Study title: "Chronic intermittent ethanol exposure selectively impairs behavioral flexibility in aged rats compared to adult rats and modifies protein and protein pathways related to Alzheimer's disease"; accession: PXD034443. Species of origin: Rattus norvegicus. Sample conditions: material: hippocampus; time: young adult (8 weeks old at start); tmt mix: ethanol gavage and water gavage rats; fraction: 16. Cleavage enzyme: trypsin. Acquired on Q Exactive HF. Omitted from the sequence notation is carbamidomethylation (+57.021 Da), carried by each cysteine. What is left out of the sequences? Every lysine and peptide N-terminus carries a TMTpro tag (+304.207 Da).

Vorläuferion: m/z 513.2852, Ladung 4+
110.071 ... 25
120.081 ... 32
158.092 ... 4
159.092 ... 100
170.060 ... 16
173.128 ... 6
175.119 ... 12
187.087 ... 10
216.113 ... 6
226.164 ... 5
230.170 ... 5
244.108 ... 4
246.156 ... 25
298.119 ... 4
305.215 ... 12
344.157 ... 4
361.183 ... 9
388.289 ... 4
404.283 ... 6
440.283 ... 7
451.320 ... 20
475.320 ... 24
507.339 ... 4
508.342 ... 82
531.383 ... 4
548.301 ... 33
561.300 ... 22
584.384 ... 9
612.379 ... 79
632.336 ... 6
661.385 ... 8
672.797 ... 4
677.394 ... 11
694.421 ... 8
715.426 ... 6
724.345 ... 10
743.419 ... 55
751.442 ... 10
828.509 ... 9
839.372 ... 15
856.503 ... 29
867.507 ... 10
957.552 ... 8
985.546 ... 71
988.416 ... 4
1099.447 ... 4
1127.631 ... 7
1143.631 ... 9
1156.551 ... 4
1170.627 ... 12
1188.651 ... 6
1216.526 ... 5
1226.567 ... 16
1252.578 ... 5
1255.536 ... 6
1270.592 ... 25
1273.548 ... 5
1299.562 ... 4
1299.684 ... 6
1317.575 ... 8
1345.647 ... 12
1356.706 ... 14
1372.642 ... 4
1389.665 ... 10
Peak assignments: y1 451.320 | y1++ 226.164 | y2 508.342 | y3 694.421 | y4 751.442 | b1 404.283 | b2 475.320 | b3 612.379 | b4 743.419 | b5 856.503 | b6 985.546 | b8 1299.684 | b9 1356.706 | y3-NH3 677.394 | a3 584.384 | a4 715.426 | a5 828.509 | a6 957.552 | int GW-CO 216.113 | int GW 244.108 | imm(H) 110.071 | imm(W) 159.092 | tag ion 305.215
Likeliest peptide: VAHMIEWQGWGK
Reliability: very strong
Elemental formula: C83[13C]14H146N20[15N]4O22S; Mass error: +0.1 ppm; Share of listed intensity explained: 60%; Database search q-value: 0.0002; Source protein: Protein FAM131B (Fam131b, Q568Z1); Location: 82-93; Residues whose order the peaks leave open: W7-Q8